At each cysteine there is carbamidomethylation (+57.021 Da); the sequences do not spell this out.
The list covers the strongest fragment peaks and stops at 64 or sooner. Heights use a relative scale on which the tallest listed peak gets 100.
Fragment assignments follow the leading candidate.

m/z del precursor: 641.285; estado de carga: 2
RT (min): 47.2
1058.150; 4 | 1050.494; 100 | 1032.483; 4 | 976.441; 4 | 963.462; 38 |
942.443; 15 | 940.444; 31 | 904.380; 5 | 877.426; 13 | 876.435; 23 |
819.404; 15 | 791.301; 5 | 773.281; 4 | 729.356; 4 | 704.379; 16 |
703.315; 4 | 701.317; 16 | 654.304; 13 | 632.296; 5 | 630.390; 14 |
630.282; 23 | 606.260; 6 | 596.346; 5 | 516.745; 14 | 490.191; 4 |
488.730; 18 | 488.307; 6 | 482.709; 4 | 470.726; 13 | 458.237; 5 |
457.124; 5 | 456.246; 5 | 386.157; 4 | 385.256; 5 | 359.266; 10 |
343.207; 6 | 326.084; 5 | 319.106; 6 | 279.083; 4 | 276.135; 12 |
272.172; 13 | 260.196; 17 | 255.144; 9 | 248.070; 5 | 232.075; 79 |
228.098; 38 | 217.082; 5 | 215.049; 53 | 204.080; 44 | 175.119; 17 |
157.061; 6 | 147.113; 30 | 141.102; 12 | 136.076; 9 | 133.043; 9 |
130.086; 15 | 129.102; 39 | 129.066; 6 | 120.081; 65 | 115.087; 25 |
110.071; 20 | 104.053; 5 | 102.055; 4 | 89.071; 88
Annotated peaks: {"y1 +K": 147.113, "y2 +L": 260.196, "y3 +V": 359.266, "y4 +E": 488.307, "y6 +TD": 704.379, "y7 +D": 819.404, "y8 +G": 876.435, "y9 +S": 963.462, "y10 +S": 1050.494, "b2 +AC": 232.075, "b3 +S": 319.106, "y1-H2O": 129.102, "y1-NH3": 130.086, "y10-H2O": 1032.483, "y10-H2O++": 516.745, "a2": 204.080, "E immonium": 102.055, "C(cam) immonium": 133.043}
Rank 1: ACSSGDTDEVLK, high
Elemental formula: C50H84N14O23S; Share of listed intensity explained: 42%; Bond coverage: 9 of 11; Order not fixed by the main ion series: A1-C2, T7-D8

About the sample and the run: Sample organism: Homo sapiens. Experimental condition: material: peripheral blood mononuclear cell nuclear extract; treatment: none (nuclear proteome); extract: nuclear extract, FASP digest; method: label-free, UPS2 spike-in. The peptide ions were fragmented by HCD.